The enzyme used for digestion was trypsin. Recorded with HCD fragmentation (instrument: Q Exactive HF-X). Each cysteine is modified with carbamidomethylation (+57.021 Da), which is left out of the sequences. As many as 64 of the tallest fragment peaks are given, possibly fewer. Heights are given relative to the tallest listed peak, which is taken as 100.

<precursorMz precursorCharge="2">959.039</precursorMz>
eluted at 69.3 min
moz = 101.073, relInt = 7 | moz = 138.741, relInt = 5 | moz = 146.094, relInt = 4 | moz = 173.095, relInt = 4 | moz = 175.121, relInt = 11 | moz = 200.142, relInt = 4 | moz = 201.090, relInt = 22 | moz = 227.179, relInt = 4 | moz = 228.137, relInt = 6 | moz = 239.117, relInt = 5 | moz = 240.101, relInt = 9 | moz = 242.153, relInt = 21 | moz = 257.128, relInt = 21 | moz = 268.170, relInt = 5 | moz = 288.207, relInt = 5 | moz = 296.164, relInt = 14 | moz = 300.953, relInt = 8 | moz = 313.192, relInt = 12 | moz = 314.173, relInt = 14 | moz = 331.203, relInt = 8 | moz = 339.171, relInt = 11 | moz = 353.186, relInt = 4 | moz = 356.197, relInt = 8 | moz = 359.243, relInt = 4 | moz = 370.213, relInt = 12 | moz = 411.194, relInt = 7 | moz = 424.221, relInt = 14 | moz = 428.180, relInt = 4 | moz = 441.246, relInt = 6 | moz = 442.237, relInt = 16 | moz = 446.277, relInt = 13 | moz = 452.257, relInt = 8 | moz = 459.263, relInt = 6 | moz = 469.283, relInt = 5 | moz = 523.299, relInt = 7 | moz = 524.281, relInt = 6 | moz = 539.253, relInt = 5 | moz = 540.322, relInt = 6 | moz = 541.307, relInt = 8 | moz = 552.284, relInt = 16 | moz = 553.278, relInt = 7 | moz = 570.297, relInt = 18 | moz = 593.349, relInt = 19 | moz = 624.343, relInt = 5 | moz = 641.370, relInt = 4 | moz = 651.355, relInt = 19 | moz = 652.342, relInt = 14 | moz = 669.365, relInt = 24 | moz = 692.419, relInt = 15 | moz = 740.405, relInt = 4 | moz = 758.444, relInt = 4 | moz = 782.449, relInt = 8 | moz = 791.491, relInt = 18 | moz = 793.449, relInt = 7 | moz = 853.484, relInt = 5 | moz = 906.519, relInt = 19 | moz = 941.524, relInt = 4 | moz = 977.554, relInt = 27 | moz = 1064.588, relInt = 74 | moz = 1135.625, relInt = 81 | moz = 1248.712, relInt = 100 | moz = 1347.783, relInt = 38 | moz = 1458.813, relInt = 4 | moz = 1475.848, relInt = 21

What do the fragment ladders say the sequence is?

The precursor at m/z 959.039, charge 2+, has a neutral mass of 1916.063 Da.

y series (read from the C-terminus; start 19.018, water plus a proton):
y1 175.121: +156.103 = R
y2 288.207: +113.086 = L/I
y3 359.243: +71.036 = A
y4 446.277: +87.034 = S
y5 593.349: +147.072 = F
y6 692.419: +99.070 = V
y7 791.491: +99.072 = V
y8 906.519: +115.028 = D
y9 977.554: +71.035 = A
y10 1064.588: +87.034 = S
y11 1135.625: +71.037 = A
y12 1248.712: +113.087 = L/I
y13 1347.783: +99.071 = V
y14 1475.848: +128.065 = Q
Mass difference, last y ion to MH+: 441.22 = residues not identified by this step

b ions in order from the N-terminus, measured from a proton (1.007):
b2 201.090: +200.083 = tentatively A + E, order unknown
b3 314.173: +113.083 = L/I
b4 442.237: +128.064 = Q
b5 570.297: +128.060 = Q
b6 669.365: +99.068 = V
b7 782.449: +113.084 = L/I
b8 853.484: +71.035 = A

What the steps support is (200.083 Da)LQQVLASADVVFSALR; they leave the rest open. Read L as L or I.

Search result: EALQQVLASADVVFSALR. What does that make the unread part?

- EA: calculated 200.080, observed 200.083
The peptide's calculated mass is 1916.037 Da.

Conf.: 99%
Ion assignments:
ion	m/z
y1	175.121
y2	288.207
y3	359.243
y4	446.277
y5	593.349
y6	692.419
y7	791.491
y8	906.519
y9	977.554
y10	1064.588
y11	1135.625
y12	1248.712
y13	1347.783
y14	1475.848
b2	201.090
b3	314.173
b4	442.237
b5	570.297
b6	669.365
b7	782.449
b8	853.484
y10-NH3²⁺	524.281
y14-NH3	1458.813
y15-H2O²⁺	793.449
b3-H2O	296.164
b4-H2O	424.221
b5-H2O	552.284
b6-H2O	651.355
b6-NH3	652.342
a2	173.095
a6	641.370
int. QV-CO	200.142
int. QV	228.137
int. LQ	242.153
int. QQ	257.128
int. ALQ	313.192
int. QQV	356.197
int. LQQ	370.213
int. LQQV	469.283
Q immonium	101.073